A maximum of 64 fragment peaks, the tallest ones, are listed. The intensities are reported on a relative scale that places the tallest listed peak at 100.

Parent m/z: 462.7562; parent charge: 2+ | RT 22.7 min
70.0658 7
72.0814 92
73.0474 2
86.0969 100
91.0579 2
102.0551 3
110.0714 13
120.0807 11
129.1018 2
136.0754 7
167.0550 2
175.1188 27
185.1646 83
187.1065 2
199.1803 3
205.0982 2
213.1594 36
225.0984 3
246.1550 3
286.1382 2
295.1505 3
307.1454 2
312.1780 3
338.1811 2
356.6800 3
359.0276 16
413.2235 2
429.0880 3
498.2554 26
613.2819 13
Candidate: VLVDWHR
Est. probability: 0.99
Monoisotopic mass: 923.4977 Da | Error: +0.1 ppm | Bond coverage: 6 of 6 | Neutral mass: 923.498 Da
Annotated peaks:
70.0658 7 none
72.0814 92 imm. V
73.0474 2 none
86.0969 100 imm. L/I
91.0579 2 none
102.0551 3 none
110.0714 13 imm. H
120.0807 11 none
129.1018 2 none
136.0754 7 none
167.0550 2 none
175.1188 27 y1
185.1646 83 a2
187.1065 2 none
199.1803 3 none
205.0982 2 none
213.1594 36 b2
225.0984 3 none
246.1550 3 none
286.1382 2 none
295.1505 3 y2-17
307.1454 2 y4^2+
312.1780 3 y2
338.1811 2 none
356.6800 3 y5^2+
359.0276 16 none
413.2235 2 y6^2+
429.0880 3 none
498.2554 26 y3
613.2819 13 y4

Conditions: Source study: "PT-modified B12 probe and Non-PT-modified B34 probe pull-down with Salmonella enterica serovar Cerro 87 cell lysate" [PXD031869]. Source species: Salmonella enterica subsp. enterica serovar Cerro. Recorded for this sample: strain: Cerro 87; material: cell lysate pull-down; medium: LB; treatment: PT-modified DNA probe B12 pull-down. Protein cleavage by trypsin. Note that the instrument was Q Exactive.